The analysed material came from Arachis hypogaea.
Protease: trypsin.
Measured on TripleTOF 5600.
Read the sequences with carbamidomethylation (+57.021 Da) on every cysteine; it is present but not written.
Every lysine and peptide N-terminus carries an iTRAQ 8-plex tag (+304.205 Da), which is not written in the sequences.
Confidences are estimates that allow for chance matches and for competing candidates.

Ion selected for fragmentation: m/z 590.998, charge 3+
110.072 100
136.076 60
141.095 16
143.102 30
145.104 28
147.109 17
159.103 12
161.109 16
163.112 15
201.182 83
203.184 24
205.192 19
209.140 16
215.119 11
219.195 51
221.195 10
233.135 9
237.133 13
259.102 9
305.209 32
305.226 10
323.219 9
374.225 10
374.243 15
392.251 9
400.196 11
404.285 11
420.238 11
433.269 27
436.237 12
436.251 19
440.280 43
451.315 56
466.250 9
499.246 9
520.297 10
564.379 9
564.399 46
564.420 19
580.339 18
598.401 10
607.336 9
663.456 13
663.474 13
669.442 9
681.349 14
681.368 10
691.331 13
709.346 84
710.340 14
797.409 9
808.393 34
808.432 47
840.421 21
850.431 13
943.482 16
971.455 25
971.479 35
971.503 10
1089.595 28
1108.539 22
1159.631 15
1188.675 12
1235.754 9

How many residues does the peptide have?
It contains 10 residues.

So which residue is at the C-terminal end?
That is lysine (K).

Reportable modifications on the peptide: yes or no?
Negative.

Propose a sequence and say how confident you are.
MGSEVYHVLK (0.99)

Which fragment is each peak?
110.072	imm H
136.076	imm Y
305.209	tag ion
392.251	y4-NH3 2+
400.196	int. VYH
436.251	b1
451.315	y1
564.399	y2
663.474	y3
681.349	a4
691.331	b4-H2O
709.346	b4
943.482	a6
971.479	b6
1108.539	b7

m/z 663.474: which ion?
mz=663.474; ion=y3; description=the last 3 residues (VLK), charge 1+

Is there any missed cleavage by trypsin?
No, none.

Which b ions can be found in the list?
b1, b4, b6 and b7.